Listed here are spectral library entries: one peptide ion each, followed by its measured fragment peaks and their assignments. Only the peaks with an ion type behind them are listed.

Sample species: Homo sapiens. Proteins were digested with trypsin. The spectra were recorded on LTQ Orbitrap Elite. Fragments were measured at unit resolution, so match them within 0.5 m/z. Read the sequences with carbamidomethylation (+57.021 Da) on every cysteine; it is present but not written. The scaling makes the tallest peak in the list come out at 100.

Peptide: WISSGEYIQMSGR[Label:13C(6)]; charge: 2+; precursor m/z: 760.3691
1220.66 (100) y(11)
1221.62 (44) y(11) 13C
751.68 (31) precursor-H2O 2+
584.32 (28) y(5)
860.56 (26) y(7)
697.47 (20) y(6)
1133.66 (20) y(10)
1046.62 (17) y(9)
456.27 (15) b(4)-H2O or y(4)
300.12 (13) b(2)
936.55 (11) b(8)
611.01 (11) y(11) 2+
989.64 (8) y(8)
861.58 (8) y(7) 13C
325.22 (6) y(3)
805.42 (6) b(7)-H2O
1064.50 (5) b(9)
918.51 (5) b(8)-H2O
387.20 (5) b(3)
1115.57 (5) y(10)-H2O
1065.61 (4) b(9) 13C
990.66 (4) y(8) 13C
823.41 (4) b(7)
Match confidence: confident, 99%